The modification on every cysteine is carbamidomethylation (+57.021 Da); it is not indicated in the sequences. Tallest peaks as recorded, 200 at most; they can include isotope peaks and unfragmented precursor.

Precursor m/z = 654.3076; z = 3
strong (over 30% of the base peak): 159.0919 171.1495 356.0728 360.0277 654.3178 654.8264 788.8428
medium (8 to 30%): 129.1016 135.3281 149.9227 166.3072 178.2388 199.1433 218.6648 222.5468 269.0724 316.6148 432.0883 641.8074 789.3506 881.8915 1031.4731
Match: VVWTEDTVDNEHM[+15.9949]NKK, 60%
Neutral mass: 1959.901 Da
Ions assigned:
1031.4731: y8
788.8428: y13++
881.8915: y14++
199.1433: b2
129.1016: y1-H2O
171.1495: a2
159.0919: immonium W
789.3506: y13++ isotope

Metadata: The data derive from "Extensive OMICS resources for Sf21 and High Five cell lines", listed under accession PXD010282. Organisms in this study: Spodoptera frugiperda and Trichoplusia ni. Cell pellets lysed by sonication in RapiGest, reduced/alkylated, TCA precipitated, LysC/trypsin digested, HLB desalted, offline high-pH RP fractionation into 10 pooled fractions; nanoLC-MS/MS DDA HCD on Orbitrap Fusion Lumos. Conditions of this sample: strain: High Five; material: cells; extract: tryptic peptides, high pH reversed-phase prefractionated; method: MaxQuant Andromeda peak list, HCD FTMS. The enzyme used for digestion was trypsin. The software merged each recognised isotope cluster into one peak at charge 1.